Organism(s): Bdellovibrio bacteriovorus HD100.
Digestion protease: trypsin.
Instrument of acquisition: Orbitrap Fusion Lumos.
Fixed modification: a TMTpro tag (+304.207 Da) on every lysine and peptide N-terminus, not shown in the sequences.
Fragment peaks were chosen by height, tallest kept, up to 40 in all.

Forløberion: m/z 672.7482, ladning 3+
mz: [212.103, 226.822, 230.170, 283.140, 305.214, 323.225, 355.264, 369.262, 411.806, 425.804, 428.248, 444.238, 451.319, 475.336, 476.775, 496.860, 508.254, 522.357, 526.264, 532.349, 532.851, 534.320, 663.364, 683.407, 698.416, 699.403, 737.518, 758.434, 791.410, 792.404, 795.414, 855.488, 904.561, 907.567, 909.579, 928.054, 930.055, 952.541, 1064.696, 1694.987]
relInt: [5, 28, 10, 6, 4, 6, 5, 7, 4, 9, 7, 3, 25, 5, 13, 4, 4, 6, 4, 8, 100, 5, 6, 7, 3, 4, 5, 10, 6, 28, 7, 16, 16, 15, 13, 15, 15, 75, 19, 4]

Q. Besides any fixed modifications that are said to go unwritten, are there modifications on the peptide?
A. Negative.

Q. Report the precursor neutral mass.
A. 2015.223 Da, obtained as 3 × (m/z − 1.00728).

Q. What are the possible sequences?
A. KIVDPPGSYK
ID confidence: 0.99

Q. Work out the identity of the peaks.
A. 305.214 intact tag, 369.262 b1^2+, 425.804 b2^2+, 428.248 y5^2+, 451.319 y1, 475.336 b3^2+, 476.775 y6^2+, 532.851 b4^2+, 683.407 y3-H2O, 737.518 b1, 758.434 y4, 855.488 y5, 952.541 y6, 1064.696 b4

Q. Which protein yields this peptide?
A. Cystathionine beta-synthase (Bd3796, Q6MGX3), residues 220 to 229.